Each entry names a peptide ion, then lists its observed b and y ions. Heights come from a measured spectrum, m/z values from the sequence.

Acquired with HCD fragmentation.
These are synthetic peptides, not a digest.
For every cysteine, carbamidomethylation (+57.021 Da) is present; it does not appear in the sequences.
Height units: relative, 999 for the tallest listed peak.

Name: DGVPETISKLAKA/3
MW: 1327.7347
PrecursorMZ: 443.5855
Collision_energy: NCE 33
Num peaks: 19
145.097 13 y_3++
173.056 273 b_2
201.639 10 y_4++
218.150 247 y_2
272.124 104 b_3
289.187 121 y_3
309.203 19 y_6++
365.745 11 y_7++
402.271 96 y_4
416.269 57 y_8++
480.790 62 y_9++
529.316 999 y_10++
578.850 23 y_11++
599.267 8 b_6
617.398 221 y_6
730.482 100 y_7
831.530 333 y_8
960.572 141 y_9
1057.625 10 y_10

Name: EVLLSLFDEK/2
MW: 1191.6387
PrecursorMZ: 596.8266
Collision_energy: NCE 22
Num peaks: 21
147.113 24 y_1
229.118 431 b_2
276.155 65 y_2
342.202 255 b_3
369.687 2 y_6++
391.182 97 y_3
426.229 80 y_7++
455.286 82 b_4
482.771 181 y_8++
532.305 10 y_9++
538.251 221 y_4
542.318 26 b_5
651.335 225 y_5
655.403 11 b_6
738.367 999 y_6
802.471 5 b_7
851.451 382 y_7
917.498 6 b_8
964.535 367 y_8
1046.540 2 b_9
1063.603 3 y_9

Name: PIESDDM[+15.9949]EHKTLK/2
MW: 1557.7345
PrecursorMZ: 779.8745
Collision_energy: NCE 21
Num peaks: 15
211.144 308 b_2
260.197 181 y_2
340.187 237 b_3
361.245 354 y_3
542.246 314 b_5
610.285 191 y_10++
626.398 266 y_5
657.273 224 b_6
674.806 999 y_11++
706.822 744 b_12++
902.476 287 y_7
1017.503 453 y_8
1198.505 301 b_10
1219.562 410 y_10
1348.605 287 y_11

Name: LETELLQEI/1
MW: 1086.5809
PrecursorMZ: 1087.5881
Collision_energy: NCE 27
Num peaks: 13
132.102 85 y_1
243.134 290 b_2
261.145 45 y_2
344.182 503 b_3
389.203 245 y_3
473.224 625 b_4
502.287 169 y_4
586.308 999 b_5
615.371 76 y_5
699.392 537 b_6
827.451 300 b_7
845.461 36 y_7
956.494 377 b_8

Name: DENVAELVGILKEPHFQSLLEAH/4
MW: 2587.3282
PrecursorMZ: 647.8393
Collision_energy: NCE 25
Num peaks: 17
156.077 203 y_1
227.114 60 y_2
245.077 367 b_2
359.120 350 b_3
458.188 179 b_4
573.646 53 y_15+++
589.801 370 y_10++
606.668 45 y_16+++
641.356 78 b_12++
644.363 110 y_17+++
687.377 345 y_18+++
711.056 875 y_19+++
718.370 42 y_12++
744.079 336 y_20+++
754.404 99 b_14++
782.094 999 y_21+++
859.965 155 y_15++